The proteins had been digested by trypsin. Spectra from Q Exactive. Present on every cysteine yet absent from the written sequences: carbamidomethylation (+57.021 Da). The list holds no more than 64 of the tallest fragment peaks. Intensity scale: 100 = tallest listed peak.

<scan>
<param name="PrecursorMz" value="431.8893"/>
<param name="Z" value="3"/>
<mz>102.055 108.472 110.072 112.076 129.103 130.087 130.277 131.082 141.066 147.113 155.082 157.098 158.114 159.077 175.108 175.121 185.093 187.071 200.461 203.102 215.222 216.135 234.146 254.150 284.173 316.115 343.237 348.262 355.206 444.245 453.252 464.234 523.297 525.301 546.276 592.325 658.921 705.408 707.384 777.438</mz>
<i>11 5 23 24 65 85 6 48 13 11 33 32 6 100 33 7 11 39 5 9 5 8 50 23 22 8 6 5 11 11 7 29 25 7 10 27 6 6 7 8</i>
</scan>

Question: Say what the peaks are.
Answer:
ion	m/z
y1+ +K	147.11
y2+ +S	234.15
y4+ +TE	464.23
y5+ +K	592.33
y6+ +L	705.41
y8++ +EA	453.25
y10++ +GE	546.28
b2+ +TT	203.10
y1-H2O+	129.10
y1-NH3+	130.09
y2-H2O+	216.14
y8-H2O++	444.25
b2-H2O+	185.09
a2+	175.11
int GEE	316.12
immonium E	102.06

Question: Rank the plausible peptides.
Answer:
  TTGEEALKTESK, high

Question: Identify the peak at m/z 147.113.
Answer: Ion: y1+. m/z: 147.113. Corresponds to the last residue (K), charge 1+.